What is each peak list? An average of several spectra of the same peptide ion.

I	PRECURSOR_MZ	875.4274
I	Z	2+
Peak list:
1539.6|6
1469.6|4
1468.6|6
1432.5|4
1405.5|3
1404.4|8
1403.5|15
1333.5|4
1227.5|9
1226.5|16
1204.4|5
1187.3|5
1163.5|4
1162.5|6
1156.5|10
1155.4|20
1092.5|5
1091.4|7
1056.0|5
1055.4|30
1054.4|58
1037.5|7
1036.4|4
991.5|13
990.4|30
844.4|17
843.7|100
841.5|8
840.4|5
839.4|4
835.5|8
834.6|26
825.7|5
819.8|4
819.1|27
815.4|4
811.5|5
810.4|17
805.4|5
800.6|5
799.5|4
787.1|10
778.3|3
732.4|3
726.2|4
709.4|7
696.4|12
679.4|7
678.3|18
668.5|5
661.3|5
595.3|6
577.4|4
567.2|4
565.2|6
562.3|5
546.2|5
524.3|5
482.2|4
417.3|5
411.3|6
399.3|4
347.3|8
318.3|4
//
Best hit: LPAGGQATPM[+15.9949]TYEVNGK (0.99)
Mods: oxidation on M10; Formula: C75H120N20O26S; From protein: Quinoprotein glucose dehydrogenase (gcd, P15877); Protein positions: 749-765; Organism: Escherichia coli; Residues the ladder does not order: G4-Q6, P9-M10, N15-K17
Matched peaks: 1054.4 y9, 1055.4 y9 M+1, 819.1 y16(2+), 1155.4 y10, 678.3 b8-H2O, 810.4 y7, 1226.5 y11, 696.4 b8, 1156.5 y10 M+1, 1227.5 y11 M+1, 709.4 y6, 1037.5 y9-NH3, 595.3 b7, 1539.6 y15, 1468.6 y14, 1204.4 b12, 546.2 y5, 811.5 y7 M+1, 524.3 b6, 417.3 y4, 399.3 y4-H2O, 1333.5 b13, 1036.4 y9-H2O, 318.3 y3, 567.2 a7, 1432.5 b14, 1469.6 y14 M+1, 577.4 b7-H2O

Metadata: Species sampled: Escherichia coli. Fragmentation: CID. Expect fragment mass errors of up to 0.5 m/z.